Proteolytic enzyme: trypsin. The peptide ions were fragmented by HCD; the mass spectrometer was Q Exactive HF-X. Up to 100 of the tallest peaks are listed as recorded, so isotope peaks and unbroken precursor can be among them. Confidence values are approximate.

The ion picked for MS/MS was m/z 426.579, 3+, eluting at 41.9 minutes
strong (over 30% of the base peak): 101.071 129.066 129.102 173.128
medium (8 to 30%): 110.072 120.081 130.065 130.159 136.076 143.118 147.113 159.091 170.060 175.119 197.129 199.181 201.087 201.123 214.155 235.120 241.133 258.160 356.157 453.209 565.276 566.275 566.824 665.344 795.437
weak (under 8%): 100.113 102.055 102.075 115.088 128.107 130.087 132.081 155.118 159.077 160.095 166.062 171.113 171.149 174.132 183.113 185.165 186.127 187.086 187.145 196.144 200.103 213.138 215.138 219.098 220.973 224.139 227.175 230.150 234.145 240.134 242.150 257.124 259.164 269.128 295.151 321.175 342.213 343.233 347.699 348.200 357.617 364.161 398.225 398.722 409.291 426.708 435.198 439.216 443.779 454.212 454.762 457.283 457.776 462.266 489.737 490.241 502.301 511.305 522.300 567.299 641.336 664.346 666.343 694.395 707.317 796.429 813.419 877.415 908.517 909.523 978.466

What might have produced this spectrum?
GAQILTKLPHEA
Conf.: 99%
Alternative assignments: none found

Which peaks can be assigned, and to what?
101.071 a2, 129.066 b2, 453.209 y4, 566.824 y10-NH3^2, 110.072 imm H, 201.087 y2-H2O, 356.157 y3, 795.437 y7, 257.124 b3, 908.517 y8, 102.055 imm E, 454.762 y8^2, 398.225 y7^2, 454.212 y4 M+1, 694.395 y6, 511.305 y9^2, 102.075 a2 M+1, 347.699 y6^2, 364.161 int. PHE, 909.523 y8 M+1, 219.098 y2, 435.198 y4-H2O, 343.233 int. LTK, 502.301 y9-H2O^2, 348.200 int. LPH

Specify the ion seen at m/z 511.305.
The peak at m/z 511.305 belongs to y9^2, i.e. the last 9 residues (ILTKLPHEA), charge 2+.

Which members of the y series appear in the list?
y2, y3, y4, y6, y7, y8 and y9.

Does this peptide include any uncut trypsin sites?
Uncut after K7; total 1.